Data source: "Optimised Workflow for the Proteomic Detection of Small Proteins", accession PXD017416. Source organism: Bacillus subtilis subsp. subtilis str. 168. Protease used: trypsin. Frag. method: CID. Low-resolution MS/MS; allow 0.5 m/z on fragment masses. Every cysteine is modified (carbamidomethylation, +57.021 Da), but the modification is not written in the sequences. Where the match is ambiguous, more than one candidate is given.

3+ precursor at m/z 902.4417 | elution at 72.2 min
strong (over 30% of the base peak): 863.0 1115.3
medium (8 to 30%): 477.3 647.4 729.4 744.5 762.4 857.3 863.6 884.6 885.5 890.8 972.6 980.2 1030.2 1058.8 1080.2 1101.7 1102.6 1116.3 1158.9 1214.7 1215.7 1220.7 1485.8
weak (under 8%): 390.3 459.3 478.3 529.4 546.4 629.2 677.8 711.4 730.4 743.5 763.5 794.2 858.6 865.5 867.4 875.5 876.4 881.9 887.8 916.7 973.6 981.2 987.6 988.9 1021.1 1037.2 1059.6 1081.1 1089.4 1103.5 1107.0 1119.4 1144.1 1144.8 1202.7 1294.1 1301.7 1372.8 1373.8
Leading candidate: ATDLQSIQDEISALTDEIDGISNRT 99%
Modifications: none | Formula: C111H185N31O47 | Matched intensity: 48% | Taxon: Bacillus subtilis | Precursor neutral mass: 2704.303 Da | Cleavage: one end was not made by the enzyme
Fragment annotation:
y3 390.3
y4-H2O 459.3
y4 477.3
y4 13C 478.3
b5 529.4
y6 647.4
b7-H2O 711.4
b7 729.4
b7 13C 730.4
b14 2+ 743.5
y7-H2O 744.5
y7 762.4
y7 13C 763.5
y8 875.5
b9 or b18 2+ 972.6
y18-H2O 2+ 980.2
y9-NH3 987.6
b19-H2O 2+ 1021.1
b19 2+ 1030.2
b20 2+ 1058.8
y20-H2O 2+ 1080.2
b10 1101.7
b21 2+ 1115.3
b22 2+ 1158.9
y11-H2O 1202.7
b11 1214.7
y11 1220.7
b12 1301.7
b13 1372.8
b14 1485.8